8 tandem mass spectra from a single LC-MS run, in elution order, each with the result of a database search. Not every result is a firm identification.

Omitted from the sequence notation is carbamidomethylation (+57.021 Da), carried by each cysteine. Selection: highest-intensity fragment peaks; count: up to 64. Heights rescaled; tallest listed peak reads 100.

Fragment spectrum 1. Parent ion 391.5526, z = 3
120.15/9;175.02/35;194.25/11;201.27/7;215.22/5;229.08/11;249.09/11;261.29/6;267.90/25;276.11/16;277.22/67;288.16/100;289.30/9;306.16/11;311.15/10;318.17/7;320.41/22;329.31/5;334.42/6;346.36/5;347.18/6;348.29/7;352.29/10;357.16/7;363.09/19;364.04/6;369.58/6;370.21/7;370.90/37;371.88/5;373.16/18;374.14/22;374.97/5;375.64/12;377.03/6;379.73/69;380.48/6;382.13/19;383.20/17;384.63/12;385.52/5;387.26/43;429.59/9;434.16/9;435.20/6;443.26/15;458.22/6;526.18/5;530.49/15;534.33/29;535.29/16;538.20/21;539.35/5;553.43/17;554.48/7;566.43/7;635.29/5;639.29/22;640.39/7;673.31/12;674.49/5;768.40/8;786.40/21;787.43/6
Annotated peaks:
175.02: y1
288.16: y2
387.26: y3
194.25: y3²⁺
534.33: y4
267.90: y4²⁺
635.29: y5
318.17: y5²⁺
530.49: y9²⁺
215.22: b2
352.29: b3
538.20: b5
639.29: b6
786.40: b7
443.26: b8²⁺
370.21: y3-NH3
311.15: b6-H2O²⁺
768.40: b7-H2O
384.63: b7-H2O²⁺
434.16: b8-H2O²⁺
320.41: b6²⁺ or y8³⁺
120.15: imm F
539.35: b5 13C
640.39: b6 13C
787.43: b7 13C
What it could be:
* LTHGETFVLR 99%
Precursor mass error: +0.9 ppm
Matched intensity: 47%
Neutral mass: 1171.636 Da
Cleavage: one end was not made by the enzyme

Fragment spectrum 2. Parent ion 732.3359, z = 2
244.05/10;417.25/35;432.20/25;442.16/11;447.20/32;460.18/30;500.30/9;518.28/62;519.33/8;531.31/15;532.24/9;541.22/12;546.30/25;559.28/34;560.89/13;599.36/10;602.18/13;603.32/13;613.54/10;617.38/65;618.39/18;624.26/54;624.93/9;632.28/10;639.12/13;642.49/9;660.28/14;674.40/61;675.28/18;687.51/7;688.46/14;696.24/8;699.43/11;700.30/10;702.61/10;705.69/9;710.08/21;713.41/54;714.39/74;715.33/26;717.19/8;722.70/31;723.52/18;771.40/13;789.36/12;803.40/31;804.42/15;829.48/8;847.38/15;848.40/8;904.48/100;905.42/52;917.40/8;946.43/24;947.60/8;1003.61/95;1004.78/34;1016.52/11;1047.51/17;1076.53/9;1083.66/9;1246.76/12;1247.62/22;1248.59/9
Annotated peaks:
447.20: y4
546.30: y5
617.38: y6
674.40: y7
803.40: y8
904.48: y9
1003.61: y10
1246.76: y12
624.26: y12²⁺
688.46: y13²⁺
460.18: b4
559.28: b5
660.28: b6
789.36: b7
917.40: b9
1016.52: b10
599.36: y6-H2O
442.16: b4-H2O
541.22: b5-H2O
771.40: b7-H2O
829.48: b8-NH3
432.20: a4
531.31: a5
632.28: a6
722.70: precursor-H2O²⁺
618.39: y6 13C
675.28: y7 13C
804.42: y8 13C
905.42: y9 13C
1004.78: y10 13C
What it could be:
* SEGWVTEGAVDNAK at M+1 80%
* SEGWVTEGAVDN(+0.98)AK 5%
Deamidation and a 13C precursor both add about 1 Da.
Neutral mass: 1462.657 Da (M+1 peak)

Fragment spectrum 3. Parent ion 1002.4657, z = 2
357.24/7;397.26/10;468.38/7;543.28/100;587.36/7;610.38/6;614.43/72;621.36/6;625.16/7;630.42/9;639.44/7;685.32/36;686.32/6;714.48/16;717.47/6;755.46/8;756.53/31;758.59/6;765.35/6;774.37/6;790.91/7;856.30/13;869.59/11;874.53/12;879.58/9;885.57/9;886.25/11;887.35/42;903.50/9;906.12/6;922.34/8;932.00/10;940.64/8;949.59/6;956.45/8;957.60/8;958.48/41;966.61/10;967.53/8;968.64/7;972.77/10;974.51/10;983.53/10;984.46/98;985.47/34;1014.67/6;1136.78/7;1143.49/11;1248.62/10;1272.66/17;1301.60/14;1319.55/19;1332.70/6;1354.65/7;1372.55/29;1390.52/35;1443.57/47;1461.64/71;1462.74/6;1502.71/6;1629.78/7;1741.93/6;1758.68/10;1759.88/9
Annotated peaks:
543.28: y5
614.43: y6
685.32: y7
756.53: y8
885.57: y9
1014.67: y10
1143.49: y11
1272.66: y12
1502.71: y14
1248.62: b11
1319.55: b12
1390.52: b13
1461.64: b14
1629.78: b16
1758.68: b17
357.24: y3-H2O
397.26: b4-H2O
714.48: b7-H2O
1301.60: b12-H2O
1372.55: b13-H2O
1443.57: b14-H2O
686.32: y7 13C
1462.74: b14 13C
What it could be:
* TLAESTEEEEEAAAPAEVK 99%
Precursor mass error: -2.5 ppm
Matched intensity: 53%
Neutral mass: 2002.917 Da
Cleavage: one end was not made by the enzyme

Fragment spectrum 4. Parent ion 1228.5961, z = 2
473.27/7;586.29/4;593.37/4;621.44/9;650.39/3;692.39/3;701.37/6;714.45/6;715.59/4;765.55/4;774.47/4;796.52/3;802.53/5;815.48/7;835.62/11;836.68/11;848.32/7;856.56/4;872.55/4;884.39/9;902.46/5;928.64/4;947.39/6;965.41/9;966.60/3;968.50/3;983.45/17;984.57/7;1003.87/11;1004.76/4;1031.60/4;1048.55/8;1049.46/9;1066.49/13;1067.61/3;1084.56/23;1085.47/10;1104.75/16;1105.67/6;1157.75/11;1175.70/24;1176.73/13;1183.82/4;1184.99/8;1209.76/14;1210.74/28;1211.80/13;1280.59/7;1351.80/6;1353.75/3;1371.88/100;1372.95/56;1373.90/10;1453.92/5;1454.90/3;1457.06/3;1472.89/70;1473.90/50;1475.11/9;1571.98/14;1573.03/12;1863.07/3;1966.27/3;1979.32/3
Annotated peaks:
815.48: y7
1371.88: y13
1472.89: b15
1966.27: b20-NH3
983.45: y9 or b20-H2O²⁺
1084.56: b11 or y10
1372.95: y13 13C
1473.90: b15 13C
What it could be:
* EAGLSHGAITFDGDTPADARRAAR at M+1 70%
Neutral mass: 2455.178 Da (M+1 peak)

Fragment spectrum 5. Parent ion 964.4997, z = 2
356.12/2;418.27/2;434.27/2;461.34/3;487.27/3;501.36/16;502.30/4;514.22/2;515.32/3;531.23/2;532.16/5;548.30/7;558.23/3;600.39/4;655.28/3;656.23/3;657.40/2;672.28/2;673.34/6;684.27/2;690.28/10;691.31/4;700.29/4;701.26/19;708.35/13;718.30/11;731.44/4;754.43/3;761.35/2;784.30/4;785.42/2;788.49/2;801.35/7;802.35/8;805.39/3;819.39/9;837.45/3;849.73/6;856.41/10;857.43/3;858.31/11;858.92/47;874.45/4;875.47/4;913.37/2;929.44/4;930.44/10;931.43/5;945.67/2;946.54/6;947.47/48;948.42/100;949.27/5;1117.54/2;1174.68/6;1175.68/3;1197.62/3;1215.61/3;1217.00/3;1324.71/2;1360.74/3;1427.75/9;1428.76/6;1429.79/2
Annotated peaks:
501.36: y5
600.39: y6
731.44: y7
945.67: y9
1117.54: y11
1174.68: y12
1360.74: y13
858.31: y16²⁺
754.43: b6
1197.62: b11
1427.75: b13
502.30: y5 13C
1175.68: y12 13C
1428.76: b13 13C
What it could be:
* LVPEEWGGDTIMVPVSAK 90%
Precursor mass error: +4.5 ppm
Matched intensity: 16%
Neutral mass: 1926.985 Da
Cleavage: one end was not made by the enzyme

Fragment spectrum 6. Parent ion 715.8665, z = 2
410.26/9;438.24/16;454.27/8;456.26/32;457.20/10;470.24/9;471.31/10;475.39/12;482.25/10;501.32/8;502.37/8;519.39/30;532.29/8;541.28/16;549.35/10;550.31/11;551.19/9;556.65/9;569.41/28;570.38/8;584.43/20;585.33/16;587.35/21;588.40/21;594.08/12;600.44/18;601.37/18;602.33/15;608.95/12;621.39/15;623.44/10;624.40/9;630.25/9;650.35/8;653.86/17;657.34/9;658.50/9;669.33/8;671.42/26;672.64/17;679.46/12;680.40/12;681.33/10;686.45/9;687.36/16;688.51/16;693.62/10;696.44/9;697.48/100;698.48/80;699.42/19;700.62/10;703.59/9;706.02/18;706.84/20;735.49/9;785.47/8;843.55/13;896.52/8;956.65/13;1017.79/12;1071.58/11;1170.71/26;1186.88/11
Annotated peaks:
475.39: y6
735.49: y8
696.44: b8
843.55: b9
956.65: b10
1071.58: b11
1170.71: b12
679.46: b8-NH3
706.84: precursor-H2O²⁺
What it could be:
* LVGGSPANFLDVGGGA 90%
Precursor mass error: -1.2 ppm
Matched intensity: 12%
Neutral mass: 1429.718 Da
Cleavage: one end was not made by the enzyme

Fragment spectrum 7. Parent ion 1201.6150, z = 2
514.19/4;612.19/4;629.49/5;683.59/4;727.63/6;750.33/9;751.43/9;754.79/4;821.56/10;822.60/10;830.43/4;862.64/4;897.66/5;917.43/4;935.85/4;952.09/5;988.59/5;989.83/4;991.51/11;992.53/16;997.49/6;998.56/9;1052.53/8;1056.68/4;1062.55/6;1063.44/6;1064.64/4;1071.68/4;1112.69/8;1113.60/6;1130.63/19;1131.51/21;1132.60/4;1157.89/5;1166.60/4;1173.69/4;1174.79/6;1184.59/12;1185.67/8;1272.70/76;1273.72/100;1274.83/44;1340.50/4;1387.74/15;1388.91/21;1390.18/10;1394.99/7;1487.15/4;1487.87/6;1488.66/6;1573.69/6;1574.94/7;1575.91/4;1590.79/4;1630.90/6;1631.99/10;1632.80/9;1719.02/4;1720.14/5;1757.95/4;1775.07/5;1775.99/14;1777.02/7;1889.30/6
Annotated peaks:
750.33: y5
821.56: y6
991.51: y8
1062.55: y9
1272.70: y11
1387.74: y12
1573.69: y14
1630.90: y15
1130.63: b12
917.43: y7-NH3
1757.95: y17-NH3
997.49: b11-H2O
998.56: b11-NH3
What it could be:
* ALDSQLGSGSVDPLAGLAYQHFR 90%
Precursor mass error: +5.3 ppm
Matched intensity: 28%
Neutral mass: 2401.215 Da
Cleavage: one end was not made by the enzyme

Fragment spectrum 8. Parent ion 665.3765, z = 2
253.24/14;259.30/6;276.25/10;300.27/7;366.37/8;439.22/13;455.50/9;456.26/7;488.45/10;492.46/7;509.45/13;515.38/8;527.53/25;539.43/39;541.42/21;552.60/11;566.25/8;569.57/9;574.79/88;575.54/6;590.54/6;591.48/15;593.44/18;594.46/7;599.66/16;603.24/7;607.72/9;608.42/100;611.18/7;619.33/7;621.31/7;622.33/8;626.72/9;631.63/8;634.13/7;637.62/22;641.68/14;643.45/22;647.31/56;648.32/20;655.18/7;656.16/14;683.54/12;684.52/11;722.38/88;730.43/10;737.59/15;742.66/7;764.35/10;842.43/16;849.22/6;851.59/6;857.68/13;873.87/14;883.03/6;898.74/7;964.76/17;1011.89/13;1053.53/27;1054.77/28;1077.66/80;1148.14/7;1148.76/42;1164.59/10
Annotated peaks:
253.24: y2
366.37: y3
593.44: y5
722.38: y6
509.45: b5
608.42: b6
737.59: b7
851.59: b8
964.76: b9
1077.66: b10
1148.76: b11
575.54: y5-H2O
492.46: b5-NH3
590.54: b6-H2O
591.48: b6-NH3
594.46: y5 13C
What it could be:
* QAPVLVENLLAY 99%
Precursor mass error: +3.3 ppm
Matched intensity: 38%
Neutral mass: 1328.738 Da
Cleavage: one end was not made by the enzyme

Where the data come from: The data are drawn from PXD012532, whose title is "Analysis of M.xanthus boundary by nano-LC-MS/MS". The origin of the sample is Myxococcus xanthus DK 1622. Proteomics of Myxococcus xanthus colony boundaries formed between wild-type DK1622 and the incompatible immunity mutant ΔMXAN_0049 on agar plates. Cells from the boundary zone are compared with cells from non-boundary interaction zones (DK1622 against DK1622 and ΔMXAN_0049 against ΔMXAN_0049), with three biological replicates each. Colony cells at interaction zone scraped from CTT agar, sonicated in PBS, reduced/alkylated, filter desalted, trypsin in-solution digest, ZipTip C18; nano-LC C18 (Reprosil) 120 min gradient, LTQ Orbitrap Velos Pro, DDA top10 CID. Experimental condition: strain: DK1622; material: colony cells from interaction zone; medium: CTT agar (1.5%); pairing: wild type with wild type (non-boundary); genotype: wild type. Cleavage enzyme: trypsin. Note that the data were acquired on LTQ Orbitrap Velos with CID fragmentation. Expect fragment mass errors of up to 0.5 m/z.